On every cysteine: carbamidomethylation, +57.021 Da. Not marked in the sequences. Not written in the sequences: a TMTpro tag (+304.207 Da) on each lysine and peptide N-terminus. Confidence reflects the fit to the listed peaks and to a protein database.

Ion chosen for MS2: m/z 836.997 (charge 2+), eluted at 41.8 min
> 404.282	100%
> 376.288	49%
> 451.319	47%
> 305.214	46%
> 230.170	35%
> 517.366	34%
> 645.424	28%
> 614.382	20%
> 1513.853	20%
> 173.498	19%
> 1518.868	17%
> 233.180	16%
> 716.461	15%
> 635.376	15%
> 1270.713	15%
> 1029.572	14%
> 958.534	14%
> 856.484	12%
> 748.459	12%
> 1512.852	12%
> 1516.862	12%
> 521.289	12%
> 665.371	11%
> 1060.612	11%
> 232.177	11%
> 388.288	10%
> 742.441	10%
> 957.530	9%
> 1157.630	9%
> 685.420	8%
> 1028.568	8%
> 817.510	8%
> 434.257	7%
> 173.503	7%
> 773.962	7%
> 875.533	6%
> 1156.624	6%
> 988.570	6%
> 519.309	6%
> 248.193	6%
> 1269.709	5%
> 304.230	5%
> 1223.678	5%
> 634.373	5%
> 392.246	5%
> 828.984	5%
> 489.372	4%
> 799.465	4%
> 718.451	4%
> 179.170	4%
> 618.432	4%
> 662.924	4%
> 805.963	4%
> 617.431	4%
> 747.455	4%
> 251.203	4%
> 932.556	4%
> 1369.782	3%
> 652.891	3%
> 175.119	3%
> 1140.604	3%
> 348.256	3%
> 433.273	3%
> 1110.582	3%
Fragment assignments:
y1 +K: 451.319
y2 +Y: 614.382
y3 +A: 685.420
y4 +G: 742.441
y5 +G: 799.465
y6 +G: 856.484
y7 +T: 957.530
y8 +A: 1028.568
y9 +Q: 1156.624
y10 +I: 1269.709
b1 +V: 404.282
b2 +I: 517.366
b3 +Q: 645.424
b4 +A: 716.461
b5 +T: 817.510
b8 +GGG: 988.570
a1: 376.288
a2: 489.372
a3: 617.431
tag ion: 305.214
y9 iso1: 1157.630
Possible identities:
1. VIQATGGGAYK [99%]
Share of listed intensity explained: 54%
Bond coverage: 10 of 10
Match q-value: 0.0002
Protein: 4'-phosphopantetheine phosphatase (Pank4, Q923S8)
Observed mass: 1671.979 Da
Stretches of unproven order: none

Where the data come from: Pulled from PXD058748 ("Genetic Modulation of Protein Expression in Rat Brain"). Material from Rattus norvegicus was analysed. Digestion was done with trypsin. Instrument: Orbitrap Fusion; fragmentation: HCD.